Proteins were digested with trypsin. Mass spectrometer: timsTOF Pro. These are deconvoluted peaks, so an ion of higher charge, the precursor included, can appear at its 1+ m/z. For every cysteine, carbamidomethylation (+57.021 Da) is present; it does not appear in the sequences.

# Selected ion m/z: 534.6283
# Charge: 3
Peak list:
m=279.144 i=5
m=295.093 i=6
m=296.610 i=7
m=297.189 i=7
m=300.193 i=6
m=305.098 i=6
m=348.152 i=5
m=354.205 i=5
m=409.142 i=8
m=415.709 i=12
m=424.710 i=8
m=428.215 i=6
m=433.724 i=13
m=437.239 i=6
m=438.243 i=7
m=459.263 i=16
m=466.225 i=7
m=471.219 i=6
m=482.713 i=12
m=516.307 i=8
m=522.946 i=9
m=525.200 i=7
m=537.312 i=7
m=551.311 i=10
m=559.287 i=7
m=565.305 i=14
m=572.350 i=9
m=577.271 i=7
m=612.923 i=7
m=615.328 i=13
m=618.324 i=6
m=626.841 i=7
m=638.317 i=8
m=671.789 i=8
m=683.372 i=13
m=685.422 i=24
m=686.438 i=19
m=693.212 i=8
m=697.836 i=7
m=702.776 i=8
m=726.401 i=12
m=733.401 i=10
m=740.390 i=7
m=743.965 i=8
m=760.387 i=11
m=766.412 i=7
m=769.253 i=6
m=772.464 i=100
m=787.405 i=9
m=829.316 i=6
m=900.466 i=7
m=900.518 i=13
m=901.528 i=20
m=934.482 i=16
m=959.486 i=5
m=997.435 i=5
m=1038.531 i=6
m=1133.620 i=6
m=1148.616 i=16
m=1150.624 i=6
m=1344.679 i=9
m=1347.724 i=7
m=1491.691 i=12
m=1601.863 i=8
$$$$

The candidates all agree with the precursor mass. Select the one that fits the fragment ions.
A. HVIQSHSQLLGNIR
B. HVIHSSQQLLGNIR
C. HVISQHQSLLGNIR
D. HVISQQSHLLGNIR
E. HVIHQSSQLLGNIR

Best fit: C
Ion types: b and y; matched: 7 for A, 5 for B, 9 for C, 6 for D and 7 for E.

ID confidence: 0.90
Peak labels:
mz,ion
415.709,b7++
437.239,b4
459.263,y4
537.312,a5
565.305,b5
572.350,y5
618.324,y11-NH3++
626.841,y11++
683.372,y12++
685.422,y6
772.464,y7
900.518,y8
1148.616,y10-NH3
1347.724,y12-H2O
1601.863,parent